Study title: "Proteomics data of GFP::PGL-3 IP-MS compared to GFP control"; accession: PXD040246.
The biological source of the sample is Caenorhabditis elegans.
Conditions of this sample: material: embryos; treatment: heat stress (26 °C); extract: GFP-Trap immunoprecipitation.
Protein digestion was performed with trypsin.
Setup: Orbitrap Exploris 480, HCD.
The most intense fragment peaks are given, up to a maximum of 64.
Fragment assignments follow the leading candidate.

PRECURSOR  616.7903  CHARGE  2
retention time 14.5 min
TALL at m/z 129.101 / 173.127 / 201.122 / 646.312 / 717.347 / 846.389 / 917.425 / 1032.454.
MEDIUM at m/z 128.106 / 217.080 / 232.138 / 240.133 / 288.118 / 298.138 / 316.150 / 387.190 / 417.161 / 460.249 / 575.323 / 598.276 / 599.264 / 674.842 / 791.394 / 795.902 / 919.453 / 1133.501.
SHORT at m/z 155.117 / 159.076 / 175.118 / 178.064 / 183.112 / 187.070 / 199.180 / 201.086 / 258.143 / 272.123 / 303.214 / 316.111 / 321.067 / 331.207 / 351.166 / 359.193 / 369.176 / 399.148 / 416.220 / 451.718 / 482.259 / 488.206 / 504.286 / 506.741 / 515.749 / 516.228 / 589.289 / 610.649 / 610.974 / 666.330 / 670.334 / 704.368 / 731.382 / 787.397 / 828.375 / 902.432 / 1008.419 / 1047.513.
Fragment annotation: 175.12 is y1 +R | 232.14 is y2 +G | 331.21 is y3 +V | 460.25 is y4 +E | 589.29 is y5 +E | 646.31 is y6 +G | 717.35 is y7 +A | 846.39 is y8 +E | 917.43 is y9 +A | 1032.45 is y10 +D | 1133.50 is y11 +T | 201.12 is b2 +VT | 316.15 is b3 +D | 387.19 is b4 +A | 516.23 is b5 +E | 828.38 is y8-H2O | 183.11 is b2-H2O | 298.14 is b3-H2O | 369.18 is b4-H2O | 173.13 is a2 | 359.19 is a4 | 159.08 is int. DA-CO | 187.07 is int. DA | 201.09 is int. AE | 217.08 is int. TD | 272.12 is int. AEA | 288.12 is int. TDA | 316.11 is int. DAE | 417.16 is int. TDAE
Peptide: VTDAEAGEEVGR (99%)
Mods: none
Theoretical neutral mass: 1231.5681 Da
Mass error: -1.6 ppm
Share of listed intensity explained: 66%
Taxon: Caenorhabditis elegans
Precursor neutral mass: 1231.566 Da